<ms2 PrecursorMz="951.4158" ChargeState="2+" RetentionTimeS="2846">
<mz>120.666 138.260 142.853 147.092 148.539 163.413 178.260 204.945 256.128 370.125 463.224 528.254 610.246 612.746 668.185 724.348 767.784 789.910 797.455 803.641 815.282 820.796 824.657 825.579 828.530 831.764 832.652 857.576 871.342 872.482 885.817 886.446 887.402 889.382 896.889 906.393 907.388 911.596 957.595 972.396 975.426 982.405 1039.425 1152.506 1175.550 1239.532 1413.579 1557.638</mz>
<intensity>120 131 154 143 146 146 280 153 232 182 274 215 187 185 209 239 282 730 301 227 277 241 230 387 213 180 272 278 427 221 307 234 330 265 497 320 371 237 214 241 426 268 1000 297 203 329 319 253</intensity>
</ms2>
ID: SSVAGSSSSLGGSNNM(ox)SSNR
ID confidence: 0.90
Other contenders: -
Theoretical neutral mass: 1900.8181 Da; Precursor error: -0.6 ppm; Explained intensity: 22%; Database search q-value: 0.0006
Identified fragments:
463.22 y4
982.41 y9
1039.43 y10
1152.51 y11
1239.53 y12
1413.58 y14
1557.64 y16
256.13 b3-H2O

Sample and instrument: Sample details: organism: Saccharomyces cerevisiae. The protease used was trypsin. Spectra were acquired by HCD fragmentation.